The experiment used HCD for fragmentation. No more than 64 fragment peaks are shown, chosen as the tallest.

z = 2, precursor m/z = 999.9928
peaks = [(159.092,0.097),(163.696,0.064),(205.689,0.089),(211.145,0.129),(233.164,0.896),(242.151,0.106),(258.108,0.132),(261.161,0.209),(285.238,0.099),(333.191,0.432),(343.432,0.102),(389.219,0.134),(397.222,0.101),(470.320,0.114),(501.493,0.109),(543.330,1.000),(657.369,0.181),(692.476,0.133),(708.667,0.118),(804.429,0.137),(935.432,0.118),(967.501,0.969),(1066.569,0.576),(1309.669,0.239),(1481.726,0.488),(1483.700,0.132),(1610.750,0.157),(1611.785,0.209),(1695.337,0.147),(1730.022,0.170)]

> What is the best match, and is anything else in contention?
FIQEGDGWVYFNPLWK
Conf.: 0.99

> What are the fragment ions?
m/z 333.191: y2
m/z 543.330: y4
m/z 657.369: y5
m/z 804.429: y6
m/z 967.501: y7
m/z 1066.569: y8
m/z 1309.669: y10
m/z 1481.726: y12
m/z 1610.750: y13
m/z 261.161: b2
m/z 389.219: b3
m/z 233.164: a2
m/z 211.145: internal PL
m/z 242.151: internal IQ
m/z 258.108: internal QE
m/z 397.222: internal PLW
m/z 159.092: imm W

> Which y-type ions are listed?
y2, y4, y5, y6, y7, y8, y10, y12 and y13.

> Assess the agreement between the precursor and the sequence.
From the calculated m/z, 999.9911, an error of +1.7 ppm follows.